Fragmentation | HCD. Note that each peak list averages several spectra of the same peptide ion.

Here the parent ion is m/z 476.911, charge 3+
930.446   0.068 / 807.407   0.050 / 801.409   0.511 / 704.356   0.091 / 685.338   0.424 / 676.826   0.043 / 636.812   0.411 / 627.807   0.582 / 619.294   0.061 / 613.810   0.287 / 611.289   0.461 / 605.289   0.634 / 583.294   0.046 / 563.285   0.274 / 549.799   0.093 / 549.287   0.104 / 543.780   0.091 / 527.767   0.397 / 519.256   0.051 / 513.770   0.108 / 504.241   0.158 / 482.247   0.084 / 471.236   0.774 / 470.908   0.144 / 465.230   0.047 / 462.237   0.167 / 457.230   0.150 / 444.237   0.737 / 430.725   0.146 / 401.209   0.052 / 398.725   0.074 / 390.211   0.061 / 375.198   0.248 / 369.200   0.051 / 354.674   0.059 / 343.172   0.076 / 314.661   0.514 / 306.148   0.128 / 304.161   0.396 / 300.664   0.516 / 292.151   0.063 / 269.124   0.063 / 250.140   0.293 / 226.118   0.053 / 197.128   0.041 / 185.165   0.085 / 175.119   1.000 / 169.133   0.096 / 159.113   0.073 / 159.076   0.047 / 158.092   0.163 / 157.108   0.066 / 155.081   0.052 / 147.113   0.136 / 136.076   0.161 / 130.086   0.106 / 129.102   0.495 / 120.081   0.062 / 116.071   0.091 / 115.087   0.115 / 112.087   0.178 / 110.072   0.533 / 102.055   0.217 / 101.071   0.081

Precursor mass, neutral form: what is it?
The m/z less the proton mass (1.00728), all multiplied by 3, is 1427.711 Da.

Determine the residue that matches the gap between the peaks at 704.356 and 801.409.
The difference is 97.053, which corresponds to proline (P), residue mass 97.053.

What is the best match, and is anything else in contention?
RGEREPVTEAER (0.99)

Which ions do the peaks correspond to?
m/z 175.119: y_1
m/z 471.236: precursor-NH3+++
m/z 605.289: y_5
m/z 627.807: b_11++
m/z 314.661: b_5++
m/z 801.409: y_7
m/z 611.289: b_5-NH3
m/z 636.812: y_11++
m/z 527.767: b_9++
m/z 304.161: y_2
m/z 250.140: b_4++
m/z 563.285: b_10++
m/z 375.198: y_3
m/z 102.055: immonium E
m/z 112.087: immonium R-NH3
m/z 158.092: y_1-NH3
m/z 504.241: y_4
m/z 470.908: precursor-H2O+++
m/z 306.148: b_5-NH3++
m/z 169.133: int PV-CO
m/z 543.780: y_9++
m/z 704.356: y_6
m/z 482.247: b_4-NH3
m/z 343.172: b_3
m/z 930.446: y_8
m/z 157.108: y_1-H2O
m/z 619.294: b_11-NH3++
m/z 354.674: b_6-NH3++
m/z 401.209: y_7++
m/z 519.256: b_9-NH3++
m/z 807.407: b_7-NH3
m/z 197.128: int PV